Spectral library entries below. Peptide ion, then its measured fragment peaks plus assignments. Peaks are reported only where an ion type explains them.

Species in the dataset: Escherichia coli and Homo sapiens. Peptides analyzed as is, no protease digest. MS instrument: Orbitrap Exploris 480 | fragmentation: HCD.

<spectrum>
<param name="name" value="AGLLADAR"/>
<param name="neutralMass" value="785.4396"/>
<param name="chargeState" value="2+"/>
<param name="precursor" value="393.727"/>
<mz_values>129.0659 175.1192 242.1499 246.1562 361.1826 432.2203 545.3043 658.3953 715.4102</mz_values>
<intensity_values>8.3 15.9 33.2 99.2 17.0 76.7 100.0 12.9 23.2</intensity_values>
<label>"b2+" "y1+" "b3+" "y2+" "y3+" "y4+" "y5+" "y6+" "y7+"</label>
</spectrum>
Conf.: 99%

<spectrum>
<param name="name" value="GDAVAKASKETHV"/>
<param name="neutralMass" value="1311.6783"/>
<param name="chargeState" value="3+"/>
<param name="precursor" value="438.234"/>
<mz_values>110.0714 118.0866 143.1181 145.0609 159.0767 171.1130 173.0556 187.0713 200.1395 216.0988 226.0817 239.1137 244.0928 255.1456 356.1929 357.2035 380.8841 386.2045 419.2267 441.7421 450.2523 467.2233 476.7651 485.2307 485.7698 526.2997 535.3042 561.8171 570.8226 613.3300 700.3610 753.3879 771.4001 899.4984 970.5343</mz_values>
<intensity_values>11.0 6.5 29.4 28.5 15.3 18.8 45.0 9.9 28.2 5.7 3.8 4.4 28.8 18.9 12.8 4.3 14.6 4.9 9.2 4.7 25.0 3.3 14.0 8.5 100.0 4.7 51.0 4.5 50.0 8.7 22.5 6.4 57.5 10.4 10.3</intensity_values>
<label>"imm. H" "y1+" "int AV-CO" "a2+" "int AS" "int AV" "b2+" "int DA" "int AK" "a3+" "b3-H2O+" "int TH" "b3+" "y2+" "y3+" "y10+++" "y11+++" "y7++" "y12+++" "y8-NH3++" "y8++" "y4-H2O+" "y9-H2O++" "y4+" "y9++" "y10-H2O++" "y10++" "y11-H2O++" "y11++" "b7+" "b8+" "y7-H2O+" "y7+" "y8+" "y9+"</label>
</spectrum>
Conf.: 99%